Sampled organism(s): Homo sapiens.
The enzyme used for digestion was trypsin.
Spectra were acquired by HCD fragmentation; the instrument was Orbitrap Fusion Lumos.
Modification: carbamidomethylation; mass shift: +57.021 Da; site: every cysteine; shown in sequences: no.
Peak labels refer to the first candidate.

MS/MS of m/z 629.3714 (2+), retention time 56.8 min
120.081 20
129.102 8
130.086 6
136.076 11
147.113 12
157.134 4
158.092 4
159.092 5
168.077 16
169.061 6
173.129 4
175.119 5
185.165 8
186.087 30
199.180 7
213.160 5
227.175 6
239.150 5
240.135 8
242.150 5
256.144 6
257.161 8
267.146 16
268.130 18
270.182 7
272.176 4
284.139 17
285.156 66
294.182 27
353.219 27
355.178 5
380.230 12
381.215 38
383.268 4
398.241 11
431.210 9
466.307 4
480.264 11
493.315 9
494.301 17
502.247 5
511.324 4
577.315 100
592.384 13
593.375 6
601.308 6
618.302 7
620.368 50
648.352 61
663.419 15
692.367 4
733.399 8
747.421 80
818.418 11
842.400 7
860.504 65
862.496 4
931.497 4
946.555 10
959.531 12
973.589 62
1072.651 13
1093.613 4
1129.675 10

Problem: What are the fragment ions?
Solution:
immonium F	120.08
y1-18	129.10
y1-17	130.09
y1	147.11
a2	158.09
immonium W	159.09
b2-18	168.08
b2-17	169.06
internal-VL-28	185.17
b2	186.09
internal-LL-28	199.18
internal-VL	213.16
internal-LL	227.18
internal-PW-28	256.14
a3	257.16
b3-18	267.15
b3-17	268.13
internal-GVL	270.18
internal-PW	284.14
b3	285.16
y2	294.18
internal-APW	355.18
b4-18	380.23
b4-17	381.22
internal-GVLL	383.27
b4	398.24
internal-PWF	431.21
y3	480.26
b5-18	493.32
b5-17	494.30
internal-APWF	502.25
b5	511.32
y4	577.32
b6-18	592.38
precursor-18^2	620.37
y5	648.35
b7-18	663.42
y6	747.42
y7	860.50
b9-18	946.56
y8	973.59
y9	1072.65
b10-18	1093.61
y10	1129.68

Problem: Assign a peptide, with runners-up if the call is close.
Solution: QGVLLVAPWFK
Assignment confidence: confident, 99%
Other possibilities: none in contention